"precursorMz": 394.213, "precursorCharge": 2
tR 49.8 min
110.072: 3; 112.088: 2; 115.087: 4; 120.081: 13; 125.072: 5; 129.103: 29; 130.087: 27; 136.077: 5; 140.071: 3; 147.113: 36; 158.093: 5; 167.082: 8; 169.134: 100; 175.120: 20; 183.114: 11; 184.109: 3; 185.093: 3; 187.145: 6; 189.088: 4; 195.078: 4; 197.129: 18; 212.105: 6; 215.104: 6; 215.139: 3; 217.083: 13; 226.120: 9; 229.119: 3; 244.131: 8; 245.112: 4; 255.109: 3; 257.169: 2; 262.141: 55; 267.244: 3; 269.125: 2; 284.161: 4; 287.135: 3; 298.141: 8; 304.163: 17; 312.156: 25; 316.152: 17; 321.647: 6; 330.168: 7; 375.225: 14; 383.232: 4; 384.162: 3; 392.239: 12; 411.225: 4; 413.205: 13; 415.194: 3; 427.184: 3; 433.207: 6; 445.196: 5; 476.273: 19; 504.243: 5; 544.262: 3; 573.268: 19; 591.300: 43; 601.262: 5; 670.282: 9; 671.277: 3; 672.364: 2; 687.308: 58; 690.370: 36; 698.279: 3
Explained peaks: 147.113 y1 +K, 262.141 y2 +D, 375.225 y3 +I, 476.273 y4 +T, 591.300 y5 +D, 690.370 y6 +V, 197.129 b2 +PV, 312.156 b3 +D, 413.205 b4 +T, 129.103 y1-H2O, 130.087 y1-NH3, 244.131 y2-H2O, 245.112 y2-NH3, 672.364 y6-H2O, 169.134 a2, 284.161 a3, 187.145 internal-TI-CO, 189.088 internal-DT-CO, 215.104 internal-VD, 215.139 internal-TI, 217.083 internal-DT, 229.119 internal-ID, 298.141 internal-VDT-H2O, 316.152 internal-VDT, 330.168 internal-DTI, 445.196 internal-DTID
Peptide call: PVDTIDK, 99%
Molecular formula: C34H58N8O13; Calculated mass: 786.4123 Da; Explained intensity: 65%

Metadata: enzyme=trypsin. Frag. method: HCD.